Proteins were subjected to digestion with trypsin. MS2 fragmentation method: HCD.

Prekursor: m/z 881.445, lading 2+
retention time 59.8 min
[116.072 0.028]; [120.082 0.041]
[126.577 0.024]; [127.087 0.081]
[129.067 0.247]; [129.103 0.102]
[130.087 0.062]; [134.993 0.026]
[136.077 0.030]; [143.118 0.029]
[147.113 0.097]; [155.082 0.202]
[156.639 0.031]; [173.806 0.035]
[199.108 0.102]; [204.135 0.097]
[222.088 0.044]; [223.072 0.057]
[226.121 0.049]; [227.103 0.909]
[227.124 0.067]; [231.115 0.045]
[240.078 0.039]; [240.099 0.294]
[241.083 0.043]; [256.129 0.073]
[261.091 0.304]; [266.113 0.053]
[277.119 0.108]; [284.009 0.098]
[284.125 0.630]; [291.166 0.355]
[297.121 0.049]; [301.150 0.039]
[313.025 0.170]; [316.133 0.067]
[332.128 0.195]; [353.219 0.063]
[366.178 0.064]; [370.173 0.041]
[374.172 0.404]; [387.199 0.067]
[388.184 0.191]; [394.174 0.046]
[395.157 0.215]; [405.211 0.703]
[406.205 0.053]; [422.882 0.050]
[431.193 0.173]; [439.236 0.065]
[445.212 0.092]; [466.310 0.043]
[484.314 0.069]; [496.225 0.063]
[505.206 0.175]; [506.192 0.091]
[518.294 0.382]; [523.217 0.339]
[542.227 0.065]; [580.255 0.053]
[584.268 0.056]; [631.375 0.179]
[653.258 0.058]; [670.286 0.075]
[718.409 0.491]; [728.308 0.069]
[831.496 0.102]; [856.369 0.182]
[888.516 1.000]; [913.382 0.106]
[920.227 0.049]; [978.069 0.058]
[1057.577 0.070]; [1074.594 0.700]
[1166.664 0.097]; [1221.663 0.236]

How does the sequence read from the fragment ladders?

The precursor, m/z 881.445 with charge state 2+, has neutral mass 1760.875 Da.

y series, C-terminal residue first, counted from water plus a proton (19.018):
y1 147.113: +128.095 = K
y2 204.135: +57.022 = G
y3 291.166: +87.031 = S
y4 405.211: +114.045 = N
y5 518.294: +113.083 = L/I
y6 631.375: +113.081 = L/I
y7 718.409: +87.034 = S
y8 831.496: +113.087 = L/I
y9 888.516: +57.020 = G
y10 1074.594: +186.078 = W
y11 1221.663: +147.069 = F
Intact peptide (MH+) less the final y ion: 540.22 = an unresolved gap

What the steps support is [540.22]FWGLSLLNSGK; they leave the rest open. Any L could be I.

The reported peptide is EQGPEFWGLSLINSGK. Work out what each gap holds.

Gap 540.22 -> EQGPE (540.218)
Total: 1760.873 Da calculated, 1760.875 Da from the precursor.

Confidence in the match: 0.99
Marked peaks: 120.082 (imm F) | 127.087 (GP-28 internal) | 129.103 (y1-18) | 130.087 (y1-17) | 147.113 (y1) | 155.082 (GP internal) | 199.108 (PE-28 internal) | 204.135 (y2) | 227.103 (PE internal) | 240.099 (b2-18) | 241.083 (b2-17) | 266.113 (GPE-18 internal) | 277.119 (EF internal) | 284.125 (GPE internal) | 291.166 (y3) | 297.121 (b3-18) | 374.172 (PEF internal) | 387.199 (y4-18) | 388.184 (y4-17) | 394.174 (b4-18) | 395.157 (b4-17) | 405.211 (y4) | 431.193 (GPEF internal) | 518.294 (y5) | 523.217 (b5-18) | 631.375 (y6) | 670.286 (b6-18) | 718.409 (y7) | 831.496 (y8) | 856.369 (b7-18) | 888.516 (y9) | 913.382 (b8-18) | 1057.577 (y10-17) | 1074.594 (y10) | 1221.663 (y11)